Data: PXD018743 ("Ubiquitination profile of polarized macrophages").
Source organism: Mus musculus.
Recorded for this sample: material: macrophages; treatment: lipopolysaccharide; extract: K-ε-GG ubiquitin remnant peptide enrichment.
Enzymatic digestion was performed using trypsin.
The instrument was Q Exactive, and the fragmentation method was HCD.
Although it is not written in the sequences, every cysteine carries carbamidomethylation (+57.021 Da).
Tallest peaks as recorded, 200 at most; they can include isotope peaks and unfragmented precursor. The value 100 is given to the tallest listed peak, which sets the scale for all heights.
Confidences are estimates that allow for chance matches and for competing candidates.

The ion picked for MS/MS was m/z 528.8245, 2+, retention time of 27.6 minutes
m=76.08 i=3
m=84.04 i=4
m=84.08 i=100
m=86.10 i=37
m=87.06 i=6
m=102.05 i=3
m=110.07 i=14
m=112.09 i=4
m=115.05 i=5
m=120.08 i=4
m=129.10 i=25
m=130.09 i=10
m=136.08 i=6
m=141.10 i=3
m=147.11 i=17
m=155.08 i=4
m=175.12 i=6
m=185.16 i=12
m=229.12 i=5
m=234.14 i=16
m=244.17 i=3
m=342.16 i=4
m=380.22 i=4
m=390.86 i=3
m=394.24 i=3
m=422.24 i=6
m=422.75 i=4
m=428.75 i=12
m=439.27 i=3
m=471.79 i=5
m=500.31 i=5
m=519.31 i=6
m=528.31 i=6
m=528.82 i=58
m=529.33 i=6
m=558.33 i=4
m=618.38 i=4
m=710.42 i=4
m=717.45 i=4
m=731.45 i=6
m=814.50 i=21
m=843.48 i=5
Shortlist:
* K(gg)PVVATISK	firm
Precursor mass error: +0.5 ppm; Explained intensity: 68%; Backbone bonds with an ion: 7 of 8; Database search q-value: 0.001; Protein match: Cystine/glutamate transporter (Slc7a11, Q9WTR6); Protein positions: 4-12; Protein's organism: Mus musculus; Measured neutral mass: 1055.634 Da; Order taken from the database: A5-T6
Identified fragments:
| m/z | ion |
|---|---|
| 147.11 | y1 |
| 234.14 | y2 |
| 519.31 | y5 |
| 618.38 | y6 |
| 717.45 | y7 |
| 814.50 | y8 |
| 439.27 | b3 |
| 710.42 | b6 |
| 129.10 | y1-H2O |
| 130.09 | y1-NH3 |
| 528.82 | prec++ |
| 84.08 | imm(K-NH3) |
| 86.10 | imm(L/I) |
| 529.33 | prec++ 13C |